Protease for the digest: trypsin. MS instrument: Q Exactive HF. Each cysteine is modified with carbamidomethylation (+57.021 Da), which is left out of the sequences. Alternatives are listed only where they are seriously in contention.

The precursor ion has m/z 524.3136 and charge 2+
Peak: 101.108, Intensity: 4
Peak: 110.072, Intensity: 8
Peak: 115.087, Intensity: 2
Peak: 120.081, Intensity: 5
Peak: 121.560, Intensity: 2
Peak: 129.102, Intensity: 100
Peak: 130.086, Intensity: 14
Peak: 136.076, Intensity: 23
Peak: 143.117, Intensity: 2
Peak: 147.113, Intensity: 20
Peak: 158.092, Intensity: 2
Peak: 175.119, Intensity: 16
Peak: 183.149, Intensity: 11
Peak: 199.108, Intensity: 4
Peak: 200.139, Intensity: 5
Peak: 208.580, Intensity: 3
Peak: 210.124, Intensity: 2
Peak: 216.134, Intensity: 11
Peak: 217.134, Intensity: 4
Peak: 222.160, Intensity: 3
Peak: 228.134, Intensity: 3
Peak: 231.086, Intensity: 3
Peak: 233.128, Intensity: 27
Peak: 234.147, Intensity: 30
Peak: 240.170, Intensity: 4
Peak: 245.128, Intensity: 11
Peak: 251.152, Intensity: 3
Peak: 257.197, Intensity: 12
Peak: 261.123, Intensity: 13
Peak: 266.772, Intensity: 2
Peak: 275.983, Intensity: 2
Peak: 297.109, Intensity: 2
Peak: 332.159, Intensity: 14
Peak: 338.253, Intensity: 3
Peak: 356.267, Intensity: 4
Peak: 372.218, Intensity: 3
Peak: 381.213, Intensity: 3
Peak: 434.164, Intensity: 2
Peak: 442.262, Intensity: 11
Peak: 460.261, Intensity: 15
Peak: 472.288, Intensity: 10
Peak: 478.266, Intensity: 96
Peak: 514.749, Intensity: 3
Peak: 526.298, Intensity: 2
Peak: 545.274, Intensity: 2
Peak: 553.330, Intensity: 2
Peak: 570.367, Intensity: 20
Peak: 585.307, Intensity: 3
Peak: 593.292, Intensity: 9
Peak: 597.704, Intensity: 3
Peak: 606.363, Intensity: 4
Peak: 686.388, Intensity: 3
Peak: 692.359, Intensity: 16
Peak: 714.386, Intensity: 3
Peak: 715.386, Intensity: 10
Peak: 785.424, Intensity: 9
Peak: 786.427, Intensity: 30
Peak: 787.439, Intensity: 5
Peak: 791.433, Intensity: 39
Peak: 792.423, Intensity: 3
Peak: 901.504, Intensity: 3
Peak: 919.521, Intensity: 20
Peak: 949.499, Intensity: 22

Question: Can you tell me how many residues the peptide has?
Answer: 9 amino acid residues.

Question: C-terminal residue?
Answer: K, that is, lysine.

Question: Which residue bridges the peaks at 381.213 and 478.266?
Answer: With a residue mass of 97.053, proline (P) matches the gap of 97.053.

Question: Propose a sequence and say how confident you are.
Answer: KKVVDPFSK (confidence 99%)

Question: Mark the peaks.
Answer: y1-18 129.102; y4 478.266; y7 791.433; y2 234.147; b5 570.367; y8 919.521; y1 147.113; y6 692.359; y8(2+) 460.261; y1-17 130.086; PFS internal 332.159; b2 257.197; b8-18(2+) 442.262; y2-18 216.134; PF internal 245.128; y5 593.292; immonium F 120.081; PF-28 internal 217.134; b3 356.267; b2-17 240.170; a1 101.108; y3 381.213; b8 901.504; b3-18 338.253; b5-17 553.330

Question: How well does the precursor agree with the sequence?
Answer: Calculation gives m/z 524.3135, hence an error of +0.2 ppm.